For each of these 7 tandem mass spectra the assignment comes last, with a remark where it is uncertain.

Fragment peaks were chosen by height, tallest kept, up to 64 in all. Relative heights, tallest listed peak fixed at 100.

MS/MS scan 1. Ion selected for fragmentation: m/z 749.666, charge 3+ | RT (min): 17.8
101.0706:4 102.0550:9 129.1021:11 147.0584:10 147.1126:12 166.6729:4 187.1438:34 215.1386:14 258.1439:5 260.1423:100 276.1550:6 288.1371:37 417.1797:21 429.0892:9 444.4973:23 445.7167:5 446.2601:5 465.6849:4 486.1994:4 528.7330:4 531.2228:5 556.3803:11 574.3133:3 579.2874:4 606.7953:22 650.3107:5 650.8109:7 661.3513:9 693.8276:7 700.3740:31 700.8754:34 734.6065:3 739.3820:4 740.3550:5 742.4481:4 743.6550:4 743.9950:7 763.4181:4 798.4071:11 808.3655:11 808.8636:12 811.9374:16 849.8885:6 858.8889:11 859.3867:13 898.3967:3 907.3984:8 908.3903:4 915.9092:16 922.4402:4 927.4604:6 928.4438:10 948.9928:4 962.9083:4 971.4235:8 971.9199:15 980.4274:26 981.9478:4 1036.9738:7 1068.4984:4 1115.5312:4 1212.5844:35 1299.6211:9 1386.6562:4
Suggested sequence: (+43.01)-MLENTDNSSPSTEHSQGLEK
Conf.: 99%
Chemical formula: C89H143N27O39S
Intensity explained: 66%
Protein: Zinc finger CCCH-type antiviral protein 1-like (ZC3HAV1L, Q96H79)
Organism: Homo sapiens
Annotation:
101.0706 4 imm. Q
102.0550 9 imm. E
129.1021 11 y1-18
147.0584 10 a1
147.1126 12 y1
166.6729 4 none
187.1438 34 none
215.1386 14 none
258.1439 5 y2-18
260.1423 100 a2
276.1550 6 y2
288.1371 37 b2
417.1797 21 b3
429.0892 9 none
444.4973 23 none
445.7167 5 none
446.2601 5 y4
465.6849 4 none
486.1994 4 none
528.7330 4 none
531.2228 5 b4
556.3803 11 none
574.3133 3 y5
579.2874 4 none
606.7953 22 y11^2
650.3107 5 y12^2
650.8109 7 y12^2 13C
661.3513 9 y6
693.8276 7 y13^2
700.3740 31 none
700.8754 34 none
734.6065 3 none
739.3820 4 none
740.3550 5 none
742.4481 4 none
743.6550 4 prec-18^3
743.9950 7 prec-17^3
763.4181 4 none
798.4071 11 y7
808.3655 11 y15^2
808.8636 12 y15^2 13C
811.9374 16 none
849.8885 6 y16-18^2
858.8889 11 y16^2
859.3867 13 y16^2 13C
898.3967 3 none
907.3984 8 y17-17^2
908.3903 4 none
915.9092 16 y17^2
922.4402 4 none
927.4604 6 y8
928.4438 10 none
948.9928 4 none
962.9083 4 none
971.4235 8 y18-18^2
971.9199 15 y18-17^2
980.4274 26 y18^2
981.9478 4 none
1036.9738 7 y19^2
1068.4984 4 none
1115.5312 4 y10
1212.5844 35 y11
1299.6211 9 y12
1386.6562 4 y13

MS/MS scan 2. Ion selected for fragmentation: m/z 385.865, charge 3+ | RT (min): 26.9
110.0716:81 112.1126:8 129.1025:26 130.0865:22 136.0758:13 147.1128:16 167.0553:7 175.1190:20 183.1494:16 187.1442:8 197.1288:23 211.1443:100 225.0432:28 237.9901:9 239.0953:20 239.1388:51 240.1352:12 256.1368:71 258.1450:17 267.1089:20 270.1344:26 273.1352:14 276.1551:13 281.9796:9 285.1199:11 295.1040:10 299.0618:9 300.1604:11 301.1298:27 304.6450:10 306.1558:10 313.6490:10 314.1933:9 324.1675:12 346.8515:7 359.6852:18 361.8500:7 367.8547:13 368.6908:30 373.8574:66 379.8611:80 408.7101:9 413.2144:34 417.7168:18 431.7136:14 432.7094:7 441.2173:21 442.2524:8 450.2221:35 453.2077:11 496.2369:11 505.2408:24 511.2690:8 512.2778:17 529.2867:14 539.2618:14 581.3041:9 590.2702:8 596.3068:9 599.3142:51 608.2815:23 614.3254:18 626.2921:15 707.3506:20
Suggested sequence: (+42.01)-TLYHSVHEK
Conf.: 99%
Chemical formula: C52H78N14O16
Intensity explained: 55%
Protein: Persulfide dioxygenase ETHE1, mitochondrial (ETHE1, O95571)
Organism: Homo sapiens
Annotation:
110.0716 81 imm. H
112.1126 8 none
129.1025 26 y1-18
130.0865 22 y1-17
136.0758 13 imm. Y
147.1128 16 y1
167.0553 7 none
175.1190 20 none
183.1494 16 none
187.1442 8 none
197.1288 23 none
211.1443 100 none
225.0432 28 none
237.9901 9 none
239.0953 20 none
239.1388 51 b2-18
240.1352 12 none
256.1368 71 none
258.1450 17 y2-18
267.1089 20 internal HE
270.1344 26 b4-18^2
273.1352 14 internal YH-28
276.1551 13 y2
281.9796 9 none
285.1199 11 none
295.1040 10 none
299.0618 9 none
300.1604 11 y5^2
301.1298 27 internal YH
304.6450 10 none
306.1558 10 internal HSV-18
313.6490 10 b5-18^2
314.1933 9 none
324.1675 12 internal HSV
346.8515 7 none
359.6852 18 y6-18^2
361.8500 7 none
367.8547 13 none
368.6908 30 y6^2
373.8574 66 none
379.8611 80 prec-18^3
408.7101 9 none
413.2144 34 y3
417.7168 18 none
431.7136 14 b7-18^2
432.7094 7 none
441.2173 21 y7-18^2
442.2524 8 none
450.2221 35 y7^2
453.2077 11 internal SVHE
496.2369 11 b8-18^2
505.2408 24 b8^2
511.2690 8 none
512.2778 17 y4
529.2867 14 none
539.2618 14 b4-18
581.3041 9 y5-18
590.2702 8 none
596.3068 9 none
599.3142 51 y5
608.2815 23 none
614.3254 18 none
626.2921 15 b5-18
707.3506 20 none

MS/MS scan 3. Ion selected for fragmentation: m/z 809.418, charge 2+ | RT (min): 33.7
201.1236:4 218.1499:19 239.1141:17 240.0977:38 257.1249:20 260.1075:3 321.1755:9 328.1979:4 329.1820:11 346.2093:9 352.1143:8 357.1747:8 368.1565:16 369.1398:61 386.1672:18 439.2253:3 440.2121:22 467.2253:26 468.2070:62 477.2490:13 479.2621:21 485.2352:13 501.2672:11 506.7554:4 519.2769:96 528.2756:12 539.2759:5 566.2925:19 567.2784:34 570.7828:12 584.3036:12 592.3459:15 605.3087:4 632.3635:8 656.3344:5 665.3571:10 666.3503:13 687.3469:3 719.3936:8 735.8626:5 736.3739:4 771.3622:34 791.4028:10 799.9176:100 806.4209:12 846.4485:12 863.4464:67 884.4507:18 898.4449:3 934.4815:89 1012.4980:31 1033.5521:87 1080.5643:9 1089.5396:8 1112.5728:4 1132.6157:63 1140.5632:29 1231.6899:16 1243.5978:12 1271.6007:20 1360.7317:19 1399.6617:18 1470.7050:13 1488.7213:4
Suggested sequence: QQEVVVAGSSLPTSSK at M+1
Conf.: 90%
Chemical formula: C68H117N19O26
Intensity explained: 71%
Protein: Golgi resident protein GCP60 (ACBD3, Q9H3P7)
Organism: Homo sapiens
Annotation:
201.1236 4 internal SL
218.1499 19 none
239.1141 17 b2-18
240.0977 38 b2-17
257.1249 20 b2
260.1075 3 none
321.1755 9 y3
328.1979 4 none
329.1820 11 none
346.2093 9 none
352.1143 8 none
357.1747 8 internal QEV
368.1565 16 b3-18
369.1398 61 b3-17
386.1672 18 b3
439.2253 3 none
440.2121 22 none
467.2253 26 b4-18
468.2070 62 b4-17
477.2490 13 none
479.2621 21 none
485.2352 13 b4
501.2672 11 y5-18
506.7554 4 none
519.2769 96 y5
528.2756 12 none
539.2759 5 none
566.2925 19 b5-18
567.2784 34 b5-17
570.7828 12 none
584.3036 12 b5
592.3459 15 none
605.3087 4 none
632.3635 8 y6
656.3344 5 none
665.3571 10 b6-18
666.3503 13 b6-17
687.3469 3 none
719.3936 8 y7
735.8626 5 none
736.3739 4 none
771.3622 34 none
791.4028 10 none
799.9176 100 prec-18^2
806.4209 12 y8
846.4485 12 none
863.4464 67 y9
884.4507 18 none
898.4449 3 none
934.4815 89 y10
1012.4980 31 none
1033.5521 87 y11
1080.5643 9 b11-18
1089.5396 8 none
1112.5728 4 none
1132.6157 63 y12
1140.5632 29 none
1231.6899 16 y13
1243.5978 12 none
1271.6007 20 none
1360.7317 19 y14
1399.6617 18 none
1470.7050 13 none
1488.7213 4 none

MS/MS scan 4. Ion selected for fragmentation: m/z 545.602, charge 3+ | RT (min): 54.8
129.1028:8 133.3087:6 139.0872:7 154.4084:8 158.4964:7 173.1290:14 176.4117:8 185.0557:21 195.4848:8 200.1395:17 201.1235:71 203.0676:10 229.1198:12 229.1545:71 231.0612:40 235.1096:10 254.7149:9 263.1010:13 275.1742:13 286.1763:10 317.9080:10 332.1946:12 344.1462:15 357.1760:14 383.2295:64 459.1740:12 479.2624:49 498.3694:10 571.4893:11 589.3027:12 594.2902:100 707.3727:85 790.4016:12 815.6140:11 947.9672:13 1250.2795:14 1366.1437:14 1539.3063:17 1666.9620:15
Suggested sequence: DDLDLQN(+0.98)LIDFGQK
Conf.: 50%
Other contenders: DDLDLQ(+0.98)NLIDFGQK [45%]
Too few site-determining ions to place the modification firmly.
Protein: Tetraspanin-33 (TSPAN33, Q86UF1)
Organism: Homo sapiens
Annotation for the leading candidate:
129.1028 8 y1-18
133.3087 6 none
139.0872 7 none
154.4084 8 none
158.4964 7 none
173.1290 14 none
176.4117 8 none
185.0557 21 none
195.4848 8 none
200.1395 17 none
201.1235 71 none
203.0676 10 a2
229.1198 12 none
229.1545 71 none
231.0612 40 b2
235.1096 10 none
254.7149 9 none
263.1010 13 none
275.1742 13 y2
286.1763 10 none
317.9080 10 none
332.1946 12 y3
344.1462 15 b3
357.1760 14 internal DLQ
383.2295 64 none
459.1740 12 b4
479.2624 49 y4
498.3694 10 none
571.4893 11 none
589.3027 12 none
594.2902 100 y5
707.3727 85 y6
790.4016 12 none
815.6140 11 none
947.9672 13 none
1250.2795 14 none
1366.1437 14 none
1539.3063 17 none
1666.9620 15 none

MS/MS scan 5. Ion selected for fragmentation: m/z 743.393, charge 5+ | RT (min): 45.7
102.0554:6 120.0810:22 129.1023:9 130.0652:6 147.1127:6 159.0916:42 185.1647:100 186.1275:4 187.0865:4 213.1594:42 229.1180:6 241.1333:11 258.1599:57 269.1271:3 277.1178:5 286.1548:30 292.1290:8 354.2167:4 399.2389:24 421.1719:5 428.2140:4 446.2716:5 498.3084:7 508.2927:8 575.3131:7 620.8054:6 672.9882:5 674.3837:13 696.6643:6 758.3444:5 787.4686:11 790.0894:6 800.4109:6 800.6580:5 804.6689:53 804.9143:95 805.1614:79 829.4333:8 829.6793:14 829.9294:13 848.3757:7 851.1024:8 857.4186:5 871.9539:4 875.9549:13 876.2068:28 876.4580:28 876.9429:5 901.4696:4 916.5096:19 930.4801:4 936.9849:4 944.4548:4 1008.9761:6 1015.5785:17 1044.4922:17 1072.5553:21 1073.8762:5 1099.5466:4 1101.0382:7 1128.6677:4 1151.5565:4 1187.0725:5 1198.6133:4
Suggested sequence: LVWVPSDKSGFEPASLKEEVGEEAIVELVENGKK
Conf.: 90%
Chemical formula: C167H266N40O55
Intensity explained: 40%
Protein: Myosin-9 (MYH9, P35579)
Organism: Homo sapiens
Annotation:
102.0554 6 imm. E
120.0810 22 imm. F
129.1023 9 y1-18
130.0652 6 none
147.1127 6 y1
159.0916 42 imm. W
185.1647 100 a2
186.1275 4 none
187.0865 4 none
213.1594 42 b2
229.1180 6 none
241.1333 11 none
258.1599 57 none
269.1271 3 none
277.1178 5 none
286.1548 30 none
292.1290 8 internal SGF
354.2167 4 none
399.2389 24 b3
421.1719 5 internal SGFE
428.2140 4 internal PSDK
446.2716 5 y4
498.3084 7 b4
508.2927 8 y9^2
575.3131 7 y5
620.8054 6 none
672.9882 5 none
674.3837 13 y6
696.6643 6 none
758.3444 5 none
787.4686 11 y7
790.0894 6 y22^3
800.4109 6 none
800.6580 5 none
804.6689 53 none
804.9143 95 none
805.1614 79 none
829.4333 8 none
829.6793 14 none
829.9294 13 none
848.3757 7 none
851.1024 8 none
857.4186 5 none
871.9539 4 y16^2
875.9549 13 none
876.2068 28 none
876.4580 28 none
876.9429 5 none
901.4696 4 none
916.5096 19 y8
930.4801 4 none
936.9849 4 none
944.4548 4 none
1008.9761 6 none
1015.5785 17 y9
1044.4922 17 none
1072.5553 21 y30^3
1073.8762 5 none
1099.5466 4 none
1101.0382 7 none
1128.6677 4 y10
1151.5565 4 none
1187.0725 5 none
1198.6133 4 none

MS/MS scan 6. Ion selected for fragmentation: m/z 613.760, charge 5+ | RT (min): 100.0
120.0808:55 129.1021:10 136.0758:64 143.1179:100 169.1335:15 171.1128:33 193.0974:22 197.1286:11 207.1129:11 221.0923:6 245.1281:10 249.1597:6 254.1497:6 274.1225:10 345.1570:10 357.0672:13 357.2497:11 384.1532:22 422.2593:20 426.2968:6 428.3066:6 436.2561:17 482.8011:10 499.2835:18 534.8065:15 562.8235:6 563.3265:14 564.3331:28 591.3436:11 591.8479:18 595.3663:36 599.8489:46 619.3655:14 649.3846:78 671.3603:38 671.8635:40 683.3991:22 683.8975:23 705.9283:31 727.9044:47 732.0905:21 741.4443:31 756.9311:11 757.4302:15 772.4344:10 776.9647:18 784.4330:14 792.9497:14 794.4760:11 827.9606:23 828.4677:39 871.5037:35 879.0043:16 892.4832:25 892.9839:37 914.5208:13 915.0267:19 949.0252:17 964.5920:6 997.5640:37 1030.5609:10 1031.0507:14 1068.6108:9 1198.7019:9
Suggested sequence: KAKEAPFVPVGIAGFAAIVAYGLYKLKSR
Conf.: 99%
Chemical formula: C147H234N36O35
Intensity explained: 63%
Protein: HIG1 domain family member 1A, mitochondrial (HIGD1A, Q9Y241)
Organism: Homo sapiens
Annotation:
120.0808 55 imm. F
129.1021 10 none
136.0758 64 imm. Y
143.1179 100 internal GI-28
169.1335 15 internal VP-28
171.1128 33 internal GI
193.0974 22 internal YG-28
197.1286 11 internal VP
207.1129 11 none
221.0923 6 internal YG
245.1281 10 y2-17
249.1597 6 none
254.1497 6 internal PVG
274.1225 10 none
345.1570 10 none
357.0672 13 none
357.2497 11 none
384.1532 22 none
422.2593 20 none
426.2968 6 none
428.3066 6 none
436.2561 17 b8^2
482.8011 10 y8^2
499.2835 18 none
534.8065 15 none
562.8235 6 b11^2
563.3265 14 none
564.3331 28 y9^2
591.3436 11 y10-17^2
591.8479 18 none
595.3663 36 none
599.8489 46 y10^2
619.3655 14 b12^2
649.3846 78 y11^2
671.3603 38 none
671.8635 40 none
683.3991 22 b14^2
683.8975 23 b14^2 13C
705.9283 31 y12^2
727.9044 47 none
732.0905 21 y21^3
741.4443 31 y13^2
756.9311 11 b15^2
757.4302 15 b15^2 13C
772.4344 10 b7
776.9647 18 y14^2
784.4330 14 none
792.9497 14 none
794.4760 11 y6
827.9606 23 b17^2
828.4677 39 b17^2 13C
871.5037 35 b8
879.0043 16 y16^2
892.4832 25 none
892.9839 37 none
914.5208 13 y17^2
915.0267 19 y17^2 13C
949.0252 17 none
964.5920 6 y8
997.5640 37 none
1030.5609 10 none
1031.0507 14 none
1068.6108 9 none
1198.7019 9 y10

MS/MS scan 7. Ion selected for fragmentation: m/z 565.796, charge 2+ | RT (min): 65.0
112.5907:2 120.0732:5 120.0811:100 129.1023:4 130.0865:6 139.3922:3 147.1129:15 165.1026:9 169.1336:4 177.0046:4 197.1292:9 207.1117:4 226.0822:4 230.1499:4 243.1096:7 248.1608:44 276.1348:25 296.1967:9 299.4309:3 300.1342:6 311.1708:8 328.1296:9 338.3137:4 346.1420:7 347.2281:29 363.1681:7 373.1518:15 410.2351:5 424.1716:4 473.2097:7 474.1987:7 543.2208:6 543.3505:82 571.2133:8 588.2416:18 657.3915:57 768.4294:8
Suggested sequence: (-17.03)-QSFQNPVVTK
Conf.: 99%
Chemical formula: C51H79N13O16
Intensity explained: 85%
Protein: E3 ubiquitin-protein ligase RNF113A (RNF113A, O15541)
Organism: Homo sapiens
Annotation:
112.5907 2 none
120.0732 5 none
120.0811 100 imm. F
129.1023 4 y1-18
130.0865 6 y1-17
139.3922 3 none
147.1129 15 y1
165.1026 9 none
169.1336 4 internal PV-28
177.0046 4 none
197.1292 9 internal PV
207.1117 4 none
226.0822 4 none
230.1499 4 y2-18
243.1096 7 internal QN
248.1608 44 y2
276.1348 25 internal FQ
296.1967 9 internal PVV
299.4309 3 none
300.1342 6 none
311.1708 8 internal NPV
328.1296 9 b3-18
338.3137 4 none
346.1420 7 b3
347.2281 29 y3
363.1681 7 internal SFQ
373.1518 15 none
410.2351 5 none
424.1716 4 none
473.2097 7 none
474.1987 7 b4
543.2208 6 none
543.3505 82 y5
571.2133 8 b5-17
588.2416 18 b5
657.3915 57 y6
768.4294 8 y7-17

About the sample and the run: Sample species: Homo sapiens. Enzyme: trypsin. Fragmented using HCD.